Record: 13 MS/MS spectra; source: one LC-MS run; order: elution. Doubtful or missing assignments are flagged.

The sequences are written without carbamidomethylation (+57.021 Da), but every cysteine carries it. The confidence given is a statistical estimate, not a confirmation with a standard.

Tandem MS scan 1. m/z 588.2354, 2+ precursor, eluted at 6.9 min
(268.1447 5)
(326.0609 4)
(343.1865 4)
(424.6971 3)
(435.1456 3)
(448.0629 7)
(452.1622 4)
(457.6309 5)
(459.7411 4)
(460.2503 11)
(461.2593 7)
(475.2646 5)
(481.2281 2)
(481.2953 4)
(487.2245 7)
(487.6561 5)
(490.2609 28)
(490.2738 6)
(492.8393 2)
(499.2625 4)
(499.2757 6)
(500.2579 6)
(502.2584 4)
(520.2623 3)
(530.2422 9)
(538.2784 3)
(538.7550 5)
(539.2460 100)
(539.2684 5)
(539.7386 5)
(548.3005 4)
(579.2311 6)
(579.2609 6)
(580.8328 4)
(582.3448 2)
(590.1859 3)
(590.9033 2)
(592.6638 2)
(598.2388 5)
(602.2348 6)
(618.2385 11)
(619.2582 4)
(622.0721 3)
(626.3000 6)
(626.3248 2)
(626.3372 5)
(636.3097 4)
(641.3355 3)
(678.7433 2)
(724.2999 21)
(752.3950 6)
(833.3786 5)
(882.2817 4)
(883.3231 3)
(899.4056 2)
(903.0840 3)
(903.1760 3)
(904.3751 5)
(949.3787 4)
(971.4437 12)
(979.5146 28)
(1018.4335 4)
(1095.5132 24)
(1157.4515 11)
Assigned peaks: prec-H3PO4++ = 539.2460 | y5 = 724.2999 | b7-H3PO4 = 618.2385 | prec-H2O++ = 579.2311 | y5-H3PO4 = 626.3372 | b5 = 452.1622
Putative peptide: AVS(+79.97)GGS(+79.97)PERR
Conf.: 0.60
Other possibilities: something else - 0.40

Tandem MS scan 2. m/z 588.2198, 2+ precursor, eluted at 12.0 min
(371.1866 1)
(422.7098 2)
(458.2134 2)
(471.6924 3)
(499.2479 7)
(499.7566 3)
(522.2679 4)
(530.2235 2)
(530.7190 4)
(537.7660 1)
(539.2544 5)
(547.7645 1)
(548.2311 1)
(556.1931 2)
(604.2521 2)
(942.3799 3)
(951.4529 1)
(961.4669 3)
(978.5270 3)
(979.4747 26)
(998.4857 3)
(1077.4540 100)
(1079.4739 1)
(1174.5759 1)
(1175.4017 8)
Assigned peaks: y4 = 522.2679 | b4-H3PO4 = 556.1931
Putative peptide: Y(+79.97)SRS(+79.97)PYSR
Conf.: 0.35
Other possibilities: YS(+79.97)RS(+79.97)PYSR - 0.15; something else - 0.50
The fragments leave the site open.

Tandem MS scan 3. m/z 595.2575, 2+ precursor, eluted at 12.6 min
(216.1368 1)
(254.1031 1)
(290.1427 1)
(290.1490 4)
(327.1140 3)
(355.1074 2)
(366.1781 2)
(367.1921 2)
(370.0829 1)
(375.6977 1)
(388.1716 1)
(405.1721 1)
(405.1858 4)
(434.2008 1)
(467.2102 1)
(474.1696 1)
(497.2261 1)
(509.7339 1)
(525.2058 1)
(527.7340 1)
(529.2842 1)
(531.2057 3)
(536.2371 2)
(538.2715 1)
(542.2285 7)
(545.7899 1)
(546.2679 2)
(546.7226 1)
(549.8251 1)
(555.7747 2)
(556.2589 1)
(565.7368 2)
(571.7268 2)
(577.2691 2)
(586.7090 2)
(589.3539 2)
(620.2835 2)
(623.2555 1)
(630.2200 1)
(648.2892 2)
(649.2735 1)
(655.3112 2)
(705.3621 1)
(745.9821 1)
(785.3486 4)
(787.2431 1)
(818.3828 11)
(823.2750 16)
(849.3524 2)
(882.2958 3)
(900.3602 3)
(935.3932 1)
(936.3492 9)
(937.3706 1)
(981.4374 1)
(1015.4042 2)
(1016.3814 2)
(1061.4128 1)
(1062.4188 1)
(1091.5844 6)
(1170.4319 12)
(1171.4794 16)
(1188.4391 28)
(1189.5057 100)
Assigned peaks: prec = 1189.5057 | y6 = 818.3828 | y4 = 542.2285 | b5 = 785.3486 | y2 = 290.1490 | y7++ = 531.2057 | b6 = 900.3602 | b7 = 1015.4042 | y5 = 655.3112 | b4 = 648.2892 | b2-NH3 = 355.1074 | prec-H3PO4++ = 546.2679 | a4 = 620.2835 | y3 = 405.1721 | y7 isotope = 1062.4188 | y4-NH3 = 525.2058 | y7 = 1061.4128
Putative peptide: KY(+79.97)YLHDDR
Conf.: 0.90
Modified residues: phosphorylation on Y2
Precursor error: +3.3 ppm
Share of listed intensity explained: 49%
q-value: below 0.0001

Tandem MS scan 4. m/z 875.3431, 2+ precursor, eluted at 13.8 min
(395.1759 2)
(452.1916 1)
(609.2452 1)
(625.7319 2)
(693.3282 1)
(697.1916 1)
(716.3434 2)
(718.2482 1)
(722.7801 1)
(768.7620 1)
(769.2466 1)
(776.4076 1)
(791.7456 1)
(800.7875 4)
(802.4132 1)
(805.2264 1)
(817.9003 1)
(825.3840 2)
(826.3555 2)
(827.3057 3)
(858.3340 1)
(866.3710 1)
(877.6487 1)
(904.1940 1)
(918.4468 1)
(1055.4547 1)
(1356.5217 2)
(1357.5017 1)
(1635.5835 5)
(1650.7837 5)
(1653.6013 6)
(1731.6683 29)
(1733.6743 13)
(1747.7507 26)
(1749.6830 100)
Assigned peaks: prec = 1749.6830 | prec-H3PO4++ = 826.3555 | b4 = 452.1916 | y10 = 1055.4547
Putative peptide: EHQGY(+79.97)SSESSICASK
Conf.: 0.40
Other possibilities: something else - 0.60

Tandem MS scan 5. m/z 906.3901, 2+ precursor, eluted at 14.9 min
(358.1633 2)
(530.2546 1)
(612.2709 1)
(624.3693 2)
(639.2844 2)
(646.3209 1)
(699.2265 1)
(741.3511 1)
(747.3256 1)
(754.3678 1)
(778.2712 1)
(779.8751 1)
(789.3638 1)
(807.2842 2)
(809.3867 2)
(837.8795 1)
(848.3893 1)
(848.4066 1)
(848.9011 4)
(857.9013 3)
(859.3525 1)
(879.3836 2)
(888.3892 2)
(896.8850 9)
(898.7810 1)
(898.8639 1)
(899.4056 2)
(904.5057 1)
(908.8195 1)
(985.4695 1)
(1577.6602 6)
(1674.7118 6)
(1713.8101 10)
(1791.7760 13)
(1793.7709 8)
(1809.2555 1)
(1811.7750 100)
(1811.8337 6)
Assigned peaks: prec = 1811.7750 | y15 = 1577.6602 | y16 = 1674.7118 | y6 = 646.3209
Putative peptide: HPSHSTT(+79.97)PSGPGDEVAR
Conf.: 0.15
Other possibilities: HPSHS(+79.97)TTPSGPGDEVAR - 0.15; HPSHST(+79.97)TPSGPGDEVAR - 0.15; HPSHSTTPS(+79.97)GPGDEVAR - 0.10; something else - 0.45
The fragments leave the site open.

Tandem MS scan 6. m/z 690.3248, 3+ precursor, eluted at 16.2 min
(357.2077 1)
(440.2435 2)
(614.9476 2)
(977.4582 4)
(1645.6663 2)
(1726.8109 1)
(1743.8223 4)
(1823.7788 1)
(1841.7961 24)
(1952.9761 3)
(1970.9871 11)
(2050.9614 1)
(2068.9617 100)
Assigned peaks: prec = 2068.9617 | y18 = 1841.7961 | y18-H3PO4 = 1743.8223 | y8 = 977.4582 | y8-H3PO4++ = 440.2435 | y16 = 1645.6663 | y6++ = 357.2077 | y18-H2O = 1823.7788
Putative peptide: VKPVGAAGGSST(+79.97)PS(+79.97)PRPSTR
Conf.: 0.30
Other possibilities: VKPVGAAGGS(+79.97)STPS(+79.97)PRPSTR - 0.15; VKPVGAAGGSS(+79.97)TPS(+79.97)PRPSTR - 0.10; something else - 0.45
The fragments leave the site open.

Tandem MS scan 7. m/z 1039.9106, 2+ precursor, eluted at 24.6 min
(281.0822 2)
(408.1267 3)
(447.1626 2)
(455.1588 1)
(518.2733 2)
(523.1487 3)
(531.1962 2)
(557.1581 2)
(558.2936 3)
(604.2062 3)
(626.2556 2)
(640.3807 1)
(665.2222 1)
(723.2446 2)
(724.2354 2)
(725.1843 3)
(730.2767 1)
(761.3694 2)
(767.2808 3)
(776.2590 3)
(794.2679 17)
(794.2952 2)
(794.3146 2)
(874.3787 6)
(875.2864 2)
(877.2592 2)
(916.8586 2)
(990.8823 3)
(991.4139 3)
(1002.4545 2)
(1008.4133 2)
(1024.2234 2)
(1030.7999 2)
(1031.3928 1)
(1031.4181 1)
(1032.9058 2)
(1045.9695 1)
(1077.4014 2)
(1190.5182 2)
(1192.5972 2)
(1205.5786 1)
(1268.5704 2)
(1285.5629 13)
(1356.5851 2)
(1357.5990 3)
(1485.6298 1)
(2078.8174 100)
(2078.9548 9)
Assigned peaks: prec = 2078.8174 | b7 = 794.2679 | y10 = 1285.5629 | y6 = 874.3787 | b7-H2O = 776.2590 | y11 isotope = 1357.5990 | b3 = 408.1267 | b4 = 523.1487 | b10 = 1077.4014 | y4 = 518.2733 | y7 = 1002.4545 | y11 = 1356.5851 | b6 = 723.2446 | b7-CH4SO = 730.2767 | y12 = 1485.6298 | prec-NH3++ = 1031.3928
Putative peptide: M(+15.99)MEDAEAPGEQLY(+79.97)QQSR
Conf.: 0.70
Other possibilities: MM(+15.99)EDAEAPGEQLY(+79.97)QQSR - 0.25
The fragments leave the site open.

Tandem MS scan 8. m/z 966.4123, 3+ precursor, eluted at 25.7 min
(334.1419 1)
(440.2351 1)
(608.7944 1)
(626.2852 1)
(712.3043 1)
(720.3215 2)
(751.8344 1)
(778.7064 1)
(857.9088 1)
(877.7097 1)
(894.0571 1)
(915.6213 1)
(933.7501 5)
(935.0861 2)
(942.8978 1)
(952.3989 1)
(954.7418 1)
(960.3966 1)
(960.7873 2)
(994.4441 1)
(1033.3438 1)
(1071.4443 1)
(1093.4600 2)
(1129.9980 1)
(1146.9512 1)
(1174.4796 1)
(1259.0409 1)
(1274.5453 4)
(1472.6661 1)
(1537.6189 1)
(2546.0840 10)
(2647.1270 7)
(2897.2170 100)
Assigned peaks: prec = 2897.2170 | y23 = 2546.0840 | y24 = 2647.1270 | prec-H3PO4+++ = 933.7501 | y21++ = 1174.4796 | prec-H2O+++ = 960.3966 | b3-H2O = 334.1419 | b21++ = 1146.9512
Putative peptide: YSTPTY(+79.97)TGGQSESHVQSASEDTVTER
Conf.: 0.35
Other possibilities: YSTPTYTGGQSESHVQSAS(+79.97)EDTVTER - 0.10; YSTPTYTGGQSESHVQS(+79.97)ASEDTVTER - 0.05; something else - 0.50
The fragments leave the site open.

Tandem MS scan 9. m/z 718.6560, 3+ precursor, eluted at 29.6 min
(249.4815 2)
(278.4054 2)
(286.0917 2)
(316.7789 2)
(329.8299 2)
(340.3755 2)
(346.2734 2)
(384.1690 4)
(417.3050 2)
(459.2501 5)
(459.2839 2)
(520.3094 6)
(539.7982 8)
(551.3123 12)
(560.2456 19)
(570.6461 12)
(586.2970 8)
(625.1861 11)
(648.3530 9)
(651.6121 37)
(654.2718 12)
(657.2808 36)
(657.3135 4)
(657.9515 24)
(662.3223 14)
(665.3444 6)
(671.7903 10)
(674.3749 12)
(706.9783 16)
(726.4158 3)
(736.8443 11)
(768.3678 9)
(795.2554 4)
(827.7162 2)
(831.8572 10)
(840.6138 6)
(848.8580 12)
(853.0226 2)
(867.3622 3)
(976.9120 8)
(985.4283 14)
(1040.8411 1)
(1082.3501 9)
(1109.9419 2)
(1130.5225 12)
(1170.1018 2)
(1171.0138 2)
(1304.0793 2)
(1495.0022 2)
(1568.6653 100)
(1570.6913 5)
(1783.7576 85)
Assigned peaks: y12 = 1568.6653 | y14 = 1783.7576 | y15+++ = 657.2808 | y15++ = 985.4283 | y13++ = 848.8580 | y10++ = 671.7903 | y6-H2O = 768.3678 | b5 = 586.2970 | y15-NH3++ = 976.9120 | b6-H2O = 665.3444
Putative peptide: AIWSQPELAY(+79.97)EEHHAHR
Conf.: 0.90
Modified residues: phosphorylation on Y10
Precursor error: -0.8 ppm
Share of listed intensity explained: 49%
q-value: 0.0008

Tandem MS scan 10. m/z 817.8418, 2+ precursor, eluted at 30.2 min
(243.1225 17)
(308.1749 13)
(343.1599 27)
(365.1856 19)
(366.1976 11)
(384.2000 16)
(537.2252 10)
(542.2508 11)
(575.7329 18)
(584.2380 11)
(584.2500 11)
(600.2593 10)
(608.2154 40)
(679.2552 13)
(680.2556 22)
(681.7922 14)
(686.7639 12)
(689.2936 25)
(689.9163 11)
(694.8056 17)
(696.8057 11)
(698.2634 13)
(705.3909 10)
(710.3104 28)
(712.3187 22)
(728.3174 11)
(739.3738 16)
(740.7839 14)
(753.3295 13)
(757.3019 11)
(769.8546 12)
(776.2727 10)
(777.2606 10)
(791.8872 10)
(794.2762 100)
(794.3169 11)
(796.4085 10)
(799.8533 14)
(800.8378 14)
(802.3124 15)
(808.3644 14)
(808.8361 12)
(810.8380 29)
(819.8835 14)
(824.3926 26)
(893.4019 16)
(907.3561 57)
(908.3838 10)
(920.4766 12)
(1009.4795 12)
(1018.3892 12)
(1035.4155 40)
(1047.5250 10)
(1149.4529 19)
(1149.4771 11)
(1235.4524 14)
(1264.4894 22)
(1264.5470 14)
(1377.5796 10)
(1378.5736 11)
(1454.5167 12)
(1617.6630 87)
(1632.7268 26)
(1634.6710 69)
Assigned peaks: y6 = 794.2762 | prec = 1634.6710 | y7 = 907.3561 | y4 = 608.2154 | y8 = 1035.4155 | b6-H2O = 710.3104 | int LDN = 343.1599 | b7-NH3 = 824.3926 | y11++ = 689.2936 | y10 = 1264.4894 | y9 = 1149.4529 | y3 = 365.1856 | y5 = 679.2552 | y12++ = 753.3295 | prec-H2O++ = 808.8361 | y8-NH3 = 1018.3892 | b6 = 728.3174 | y11 isotope = 1378.5736 | y11 = 1377.5796 | y6-NH3 = 777.2606 | y6-H2O = 776.2727 | b5 = 600.2593
Putative peptide: EQLDNQLDAY(+79.97)MSK
Conf.: 0.99
Modified residues: phosphorylation on Y10
Precursor error: -0.3 ppm
Share of listed intensity explained: 47%
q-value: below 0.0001

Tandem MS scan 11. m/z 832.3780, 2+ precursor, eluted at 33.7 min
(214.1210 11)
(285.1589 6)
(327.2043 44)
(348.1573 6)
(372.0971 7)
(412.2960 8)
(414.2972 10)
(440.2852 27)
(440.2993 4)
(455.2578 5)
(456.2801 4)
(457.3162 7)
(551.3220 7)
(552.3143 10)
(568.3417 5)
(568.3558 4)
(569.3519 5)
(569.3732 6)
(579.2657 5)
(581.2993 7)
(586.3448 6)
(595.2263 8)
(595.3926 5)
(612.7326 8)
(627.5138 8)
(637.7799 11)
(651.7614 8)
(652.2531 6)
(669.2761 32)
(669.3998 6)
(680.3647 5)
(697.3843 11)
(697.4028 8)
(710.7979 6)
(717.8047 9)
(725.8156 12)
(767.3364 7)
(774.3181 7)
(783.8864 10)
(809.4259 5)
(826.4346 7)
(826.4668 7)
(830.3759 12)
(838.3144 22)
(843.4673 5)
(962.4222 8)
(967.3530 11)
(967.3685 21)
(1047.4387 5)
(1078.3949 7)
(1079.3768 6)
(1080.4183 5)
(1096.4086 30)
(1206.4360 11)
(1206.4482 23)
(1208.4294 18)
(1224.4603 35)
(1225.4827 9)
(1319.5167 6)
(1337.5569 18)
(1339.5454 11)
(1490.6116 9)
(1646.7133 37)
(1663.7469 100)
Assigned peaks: prec = 1663.7469 | b3 = 327.2043 | y8 = 1224.4603 | y9++ = 669.2761 | y7 = 1096.4086 | b4 = 440.2852 | y8-H2O = 1206.4482 | y5 = 838.3144 | y9 = 1337.5569 | y10++ = 725.8156 | y6 = 967.3530 | b6 = 697.3843 | b2 = 214.1210 | a4 = 412.2960 | y8++ = 612.7326 | y7-H2O = 1078.3949 | b5-NH3 = 551.3220 | int Y(+79.97)Q = 372.0971 | y11-NH3++ = 774.3181 | b7 = 826.4346 | y9-H2O = 1319.5167 | y7-NH3 = 1079.3768 | b6-NH3 = 680.3647 | b5 = 568.3417
Putative peptide: VNIIQEEY(+79.97)QEYR
Conf.: 0.70
Other possibilities: VNIIQEEYQEY(+79.97)R - 0.30
The fragments leave the site open.

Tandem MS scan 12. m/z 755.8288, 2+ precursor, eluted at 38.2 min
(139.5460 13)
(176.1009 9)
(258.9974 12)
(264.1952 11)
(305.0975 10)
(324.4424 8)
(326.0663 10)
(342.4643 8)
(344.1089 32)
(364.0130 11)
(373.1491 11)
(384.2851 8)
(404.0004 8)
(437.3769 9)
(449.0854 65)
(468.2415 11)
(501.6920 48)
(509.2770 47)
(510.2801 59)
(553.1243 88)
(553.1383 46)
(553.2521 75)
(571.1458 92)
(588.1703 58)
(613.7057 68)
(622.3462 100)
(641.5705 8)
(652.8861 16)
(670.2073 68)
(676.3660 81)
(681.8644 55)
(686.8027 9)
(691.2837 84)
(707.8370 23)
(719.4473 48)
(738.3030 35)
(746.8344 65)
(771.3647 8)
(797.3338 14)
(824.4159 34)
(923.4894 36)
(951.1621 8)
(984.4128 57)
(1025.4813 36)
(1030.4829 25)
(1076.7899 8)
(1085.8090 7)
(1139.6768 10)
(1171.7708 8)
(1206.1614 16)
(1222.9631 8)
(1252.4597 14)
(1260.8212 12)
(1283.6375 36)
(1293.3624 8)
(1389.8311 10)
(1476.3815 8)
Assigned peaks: y5 = 622.3462 | b4-NH3 = 571.1458 | b5-NH3 = 670.2073 | prec-H2O++ = 746.8344 | b4 = 588.1703 | y4 = 509.2770 | y8 = 923.4894 | y7 = 824.4159
Putative peptide: QY(+79.97)ESVSDLFNTK
Conf.: 0.90
Modified residues: phosphorylation on Y2
Precursor error: +2.8 ppm
Share of listed intensity explained: 28%
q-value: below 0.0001

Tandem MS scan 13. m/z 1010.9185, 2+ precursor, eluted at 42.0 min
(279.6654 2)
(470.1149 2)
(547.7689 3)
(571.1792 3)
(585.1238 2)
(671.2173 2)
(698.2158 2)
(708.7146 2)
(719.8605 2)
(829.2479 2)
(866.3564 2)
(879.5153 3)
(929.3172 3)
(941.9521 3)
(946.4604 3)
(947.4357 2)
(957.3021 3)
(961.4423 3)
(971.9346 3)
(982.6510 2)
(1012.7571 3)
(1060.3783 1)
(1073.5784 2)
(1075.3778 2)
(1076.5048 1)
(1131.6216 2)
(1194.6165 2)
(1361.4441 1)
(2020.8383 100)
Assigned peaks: prec = 2020.8383 | y8 = 946.4604 | b6 = 829.2479 | b4 = 585.1238 | b8 = 1075.3778 | y9-NH3 = 1076.5048
Putative peptide: (-17.03)-QDY(+79.97)DLMVFPESDSQKR
Conf.: 0.90
Modified residues: cyclisation to pyroglutamate on the N-terminus and phosphorylation on Y3
Precursor error: -3.0 ppm
Share of listed intensity explained: 69%
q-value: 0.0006

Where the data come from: Sample source (organism): Homo sapiens. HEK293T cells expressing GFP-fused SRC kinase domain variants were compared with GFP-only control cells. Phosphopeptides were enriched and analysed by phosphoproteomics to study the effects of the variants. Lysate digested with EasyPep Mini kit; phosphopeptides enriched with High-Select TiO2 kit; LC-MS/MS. Proteins were digested with trypsin.